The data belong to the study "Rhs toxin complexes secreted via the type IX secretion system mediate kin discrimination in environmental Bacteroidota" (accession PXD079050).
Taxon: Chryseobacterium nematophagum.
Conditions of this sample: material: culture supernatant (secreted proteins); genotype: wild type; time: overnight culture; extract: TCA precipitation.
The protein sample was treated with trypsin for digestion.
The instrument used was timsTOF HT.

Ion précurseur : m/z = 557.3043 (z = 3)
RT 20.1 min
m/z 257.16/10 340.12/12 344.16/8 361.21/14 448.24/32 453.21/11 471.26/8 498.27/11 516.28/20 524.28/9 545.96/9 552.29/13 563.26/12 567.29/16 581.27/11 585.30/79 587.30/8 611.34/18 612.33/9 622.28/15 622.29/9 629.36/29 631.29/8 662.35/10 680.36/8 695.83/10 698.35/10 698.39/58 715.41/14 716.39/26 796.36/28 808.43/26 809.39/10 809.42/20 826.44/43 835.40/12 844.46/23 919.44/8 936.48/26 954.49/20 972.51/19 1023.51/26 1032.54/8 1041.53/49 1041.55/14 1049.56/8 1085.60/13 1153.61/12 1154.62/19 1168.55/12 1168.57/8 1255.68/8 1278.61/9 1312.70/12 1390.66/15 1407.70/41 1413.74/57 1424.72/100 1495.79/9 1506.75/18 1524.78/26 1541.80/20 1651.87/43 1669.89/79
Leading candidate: KQTGTISQQLHSDVK (99%)
Modifications: none
Monoisotopic mass: 1668.8795 Da
Precursor error: +6.9 ppm
Explained intensity: 72%
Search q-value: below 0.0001
Protein: Lipoprotein (D1632_13195, A0A3M7L8L6)
Neutral mass: 1668.891 Da
Fragment ions:
y3 361.21
y4 448.24
y5 585.30
y6 698.39
y7 826.44
y8 954.49
y9 1041.53
y10 1154.62
y11 1255.68
y12 1312.70
y13 1413.74
y14 1541.80
b2 257.16
b5 516.28
b6 629.36
b7 716.39
b8 844.46
b9 972.51
b10 1085.60
b13 1424.72
y5-H2O 567.29
y7-H2O 808.43
y7-NH3 809.42
y9-H2O 1023.51
y14-NH3 1524.78
b5-H2O 498.27
b6-H2O 611.34
b6-NH3 612.33
b13-NH3 1407.70
b14-NH3 1506.75
precursor 1669.89
internal HSD 340.12
internal SQQ 344.16
internal LHSD 453.21